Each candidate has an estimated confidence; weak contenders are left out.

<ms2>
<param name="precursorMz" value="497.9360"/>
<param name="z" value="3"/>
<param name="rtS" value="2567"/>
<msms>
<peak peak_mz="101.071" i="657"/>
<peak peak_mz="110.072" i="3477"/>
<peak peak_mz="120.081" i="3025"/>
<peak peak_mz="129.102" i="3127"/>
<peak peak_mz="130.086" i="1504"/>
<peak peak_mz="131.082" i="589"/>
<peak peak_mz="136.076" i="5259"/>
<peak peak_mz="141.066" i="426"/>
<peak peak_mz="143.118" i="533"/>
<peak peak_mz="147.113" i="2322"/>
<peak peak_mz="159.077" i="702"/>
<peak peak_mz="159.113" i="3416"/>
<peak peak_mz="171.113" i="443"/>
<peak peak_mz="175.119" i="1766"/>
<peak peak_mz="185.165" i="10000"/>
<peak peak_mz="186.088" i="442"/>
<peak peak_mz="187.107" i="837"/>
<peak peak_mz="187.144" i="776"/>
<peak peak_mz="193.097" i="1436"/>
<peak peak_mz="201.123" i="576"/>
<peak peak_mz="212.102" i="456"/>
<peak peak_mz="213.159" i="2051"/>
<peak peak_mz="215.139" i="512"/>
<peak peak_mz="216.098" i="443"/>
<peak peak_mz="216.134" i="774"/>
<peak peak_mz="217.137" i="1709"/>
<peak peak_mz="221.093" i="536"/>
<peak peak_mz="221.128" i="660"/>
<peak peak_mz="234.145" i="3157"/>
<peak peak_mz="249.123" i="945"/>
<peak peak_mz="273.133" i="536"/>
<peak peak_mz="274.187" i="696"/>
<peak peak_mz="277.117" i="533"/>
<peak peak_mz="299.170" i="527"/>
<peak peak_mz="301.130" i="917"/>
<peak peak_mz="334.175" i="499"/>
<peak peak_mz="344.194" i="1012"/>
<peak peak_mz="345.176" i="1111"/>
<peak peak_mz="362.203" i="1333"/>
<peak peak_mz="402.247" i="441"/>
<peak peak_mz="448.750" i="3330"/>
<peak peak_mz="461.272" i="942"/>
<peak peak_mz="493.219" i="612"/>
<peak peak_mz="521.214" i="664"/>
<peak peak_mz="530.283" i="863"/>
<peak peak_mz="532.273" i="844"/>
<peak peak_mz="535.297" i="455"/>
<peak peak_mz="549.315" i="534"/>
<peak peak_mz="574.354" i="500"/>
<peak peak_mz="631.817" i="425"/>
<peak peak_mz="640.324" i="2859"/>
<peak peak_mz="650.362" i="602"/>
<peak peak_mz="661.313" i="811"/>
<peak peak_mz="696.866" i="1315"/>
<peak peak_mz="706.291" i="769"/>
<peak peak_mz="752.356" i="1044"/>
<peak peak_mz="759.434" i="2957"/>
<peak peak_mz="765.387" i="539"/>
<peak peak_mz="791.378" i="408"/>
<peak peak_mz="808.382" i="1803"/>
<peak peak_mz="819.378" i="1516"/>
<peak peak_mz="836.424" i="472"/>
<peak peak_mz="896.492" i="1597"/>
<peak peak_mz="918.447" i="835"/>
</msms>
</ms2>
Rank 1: VLGYYHGQIVQSK (prob. 99%)
Modifications: none; Elemental formula: C69H106N18O19; Monoisotopic mass: 1490.7882 Da; Precursor error: -1.3 ppm; Backbone bonds with an ion: 10 of 12; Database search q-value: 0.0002; From protein: Cytoskeleton-associated protein 2 (Ckap2, Q3V1H1); Position in protein: 171-183; Species: Mus musculus; Precursor neutral mass: 1490.786 Da; Order not shown by the fragments: G3-Y4, G7-Q8
Peak labels:
- a2, 185.17
- imm. Y, 136.08
- imm. H, 110.07
- y8^2+, 448.75
- y2, 234.15
- y1-H2O, 129.10
- y7, 759.43
- y11^2+, 640.32
- y1, 147.11
- b2, 213.16
- y8, 896.49
- y1-NH3, 130.09
- int(GY-CO), 193.10
- y3, 362.20
- y12^2+, 696.87
- y3-NH3, 345.18
- y3-H2O, 344.19
- y4, 461.27
- int(YH), 301.13
- y9^2+, 530.28
- b8, 918.45
- y2-H2O, 216.13
- int(GYYH), 521.21
- imm. Q, 101.07
- int(GY), 221.09
- int(YH-CO), 273.13
- int(LG-CO), 143.12
- int(GQI), 299.17
- y5, 574.35
- int(LGY), 334.18
- int(LG), 171.11
- int(QS), 216.10
- int(GQ), 186.09
- y11-NH3^2+, 631.82

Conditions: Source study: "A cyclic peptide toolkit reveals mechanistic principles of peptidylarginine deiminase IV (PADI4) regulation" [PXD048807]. The sample originates from Mus musculus. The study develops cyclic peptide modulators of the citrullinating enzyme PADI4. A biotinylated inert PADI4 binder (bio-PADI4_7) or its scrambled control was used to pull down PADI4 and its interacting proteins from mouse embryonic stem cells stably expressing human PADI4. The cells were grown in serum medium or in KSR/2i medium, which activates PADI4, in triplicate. Recorded for this sample: strain: E14 mouse embryonic stem cells; material: cell lysate; genotype: stable expression of human PADI4; extract: cyclic peptide pull-down. The proteins had been digested by trypsin. MS2 spectra: HCD, acquired on Q Exactive.